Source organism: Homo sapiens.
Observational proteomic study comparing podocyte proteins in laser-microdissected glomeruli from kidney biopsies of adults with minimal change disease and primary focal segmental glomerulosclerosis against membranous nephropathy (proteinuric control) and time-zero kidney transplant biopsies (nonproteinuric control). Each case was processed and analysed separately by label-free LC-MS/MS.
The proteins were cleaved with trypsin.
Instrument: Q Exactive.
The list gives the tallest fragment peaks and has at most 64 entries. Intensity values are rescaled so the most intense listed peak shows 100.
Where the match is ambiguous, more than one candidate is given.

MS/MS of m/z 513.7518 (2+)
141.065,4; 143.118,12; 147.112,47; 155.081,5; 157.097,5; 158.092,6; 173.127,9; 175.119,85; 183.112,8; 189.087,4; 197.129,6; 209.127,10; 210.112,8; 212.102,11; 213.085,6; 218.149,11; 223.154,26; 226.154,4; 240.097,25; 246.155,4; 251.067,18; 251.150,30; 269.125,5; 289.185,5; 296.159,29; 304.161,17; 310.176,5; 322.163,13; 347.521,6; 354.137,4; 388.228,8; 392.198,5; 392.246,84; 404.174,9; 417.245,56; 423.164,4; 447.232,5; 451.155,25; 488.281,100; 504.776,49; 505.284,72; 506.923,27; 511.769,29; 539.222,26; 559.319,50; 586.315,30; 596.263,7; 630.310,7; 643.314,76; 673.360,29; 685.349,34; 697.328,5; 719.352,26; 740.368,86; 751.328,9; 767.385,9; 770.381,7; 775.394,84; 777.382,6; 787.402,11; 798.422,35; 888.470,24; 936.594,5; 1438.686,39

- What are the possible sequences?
  1. [Gln->pyro-Glu]-QQNNAALER, firm, 99%

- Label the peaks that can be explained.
  m/z 175.119: y1
m/z 304.161: y2
m/z 417.245: y3
m/z 488.281: y4
m/z 559.319: y5
m/z 673.360: y6
m/z 787.402: y7
m/z 240.097: b2
m/z 354.137: b3
m/z 539.222: b5
m/z 158.092: y1-NH3
m/z 770.381: y7-NH3
m/z 451.155: b4-NH3
m/z 212.102: a2

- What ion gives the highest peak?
  m/z 488.281 represents y4, namely the last 4 residues (ALER), charge 1+.

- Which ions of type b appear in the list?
  b2, b3 and b5.

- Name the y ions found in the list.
  y1, y2, y3, y4, y5, y6 and y7.

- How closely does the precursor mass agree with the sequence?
  Calc. m/z 513.7518, error 0.0 ppm.